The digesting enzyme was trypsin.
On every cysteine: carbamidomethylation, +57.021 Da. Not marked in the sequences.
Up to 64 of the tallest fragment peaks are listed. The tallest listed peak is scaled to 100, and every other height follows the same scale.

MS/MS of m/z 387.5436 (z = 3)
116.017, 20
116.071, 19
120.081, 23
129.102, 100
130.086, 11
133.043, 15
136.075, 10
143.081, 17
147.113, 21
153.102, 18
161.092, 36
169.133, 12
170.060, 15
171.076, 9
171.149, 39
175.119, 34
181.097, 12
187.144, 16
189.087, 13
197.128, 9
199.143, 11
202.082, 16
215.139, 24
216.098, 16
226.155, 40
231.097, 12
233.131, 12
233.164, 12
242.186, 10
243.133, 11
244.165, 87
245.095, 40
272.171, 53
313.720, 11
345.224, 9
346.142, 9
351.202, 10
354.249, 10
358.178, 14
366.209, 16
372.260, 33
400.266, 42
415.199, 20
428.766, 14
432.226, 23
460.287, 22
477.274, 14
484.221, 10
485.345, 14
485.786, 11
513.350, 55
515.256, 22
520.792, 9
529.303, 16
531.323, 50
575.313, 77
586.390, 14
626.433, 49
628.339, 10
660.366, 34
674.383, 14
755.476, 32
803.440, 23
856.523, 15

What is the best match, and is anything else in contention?
PM[Oxidation]LGCTIKPK 98%

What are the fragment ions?
129.102 → y1-H2O
130.086 → y1-NH3
133.043 → C(cam) immonium
147.113 → y1
181.097 → b2-CH4SO
226.155 → y2-H2O
244.165 → y2
245.095 → b2
351.202 → b4-CH4SO
354.249 → y3-H2O
358.178 → b3
366.209 → prec-CH4SO³⁺
372.260 → y3
415.199 → b4
485.345 → y4
586.390 → y5
803.440 → y7